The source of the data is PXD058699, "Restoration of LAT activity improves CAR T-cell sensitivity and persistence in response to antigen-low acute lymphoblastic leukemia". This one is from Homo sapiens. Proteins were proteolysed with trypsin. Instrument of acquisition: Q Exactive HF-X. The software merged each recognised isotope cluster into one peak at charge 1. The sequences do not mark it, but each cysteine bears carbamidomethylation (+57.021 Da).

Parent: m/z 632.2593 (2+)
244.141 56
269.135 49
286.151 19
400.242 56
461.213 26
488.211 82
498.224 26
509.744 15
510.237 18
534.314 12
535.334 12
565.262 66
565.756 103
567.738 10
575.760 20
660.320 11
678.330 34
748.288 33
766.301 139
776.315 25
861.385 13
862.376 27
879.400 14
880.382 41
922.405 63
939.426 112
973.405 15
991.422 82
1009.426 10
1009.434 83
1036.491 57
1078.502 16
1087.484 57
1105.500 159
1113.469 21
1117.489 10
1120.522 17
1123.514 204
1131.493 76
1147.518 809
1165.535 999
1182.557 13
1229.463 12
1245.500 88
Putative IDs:
1) ERSDYDRS[+79.9663]R [near certain, 99%]
PTMs: phosphorylation on S8
Molecular formula: C46H75N18O22P
Monoisotopic mass: 1262.5041 Da
Precursor error: -0.0 ppm
Explained intensity: 18%
Measured neutral mass: 1262.504 Da
Ion assignments: b6 = 766.301, b4 = 488.211, b8-98 = 991.422, b7 = 922.405, y8-98 = 1036.491, y3-98 = 400.242, y2-98 = 244.141, y5-98 = 678.330, b6-18 = 748.288, y3 = 498.224, y5 = 776.315, b2 = 286.151, y8^2+ = 567.738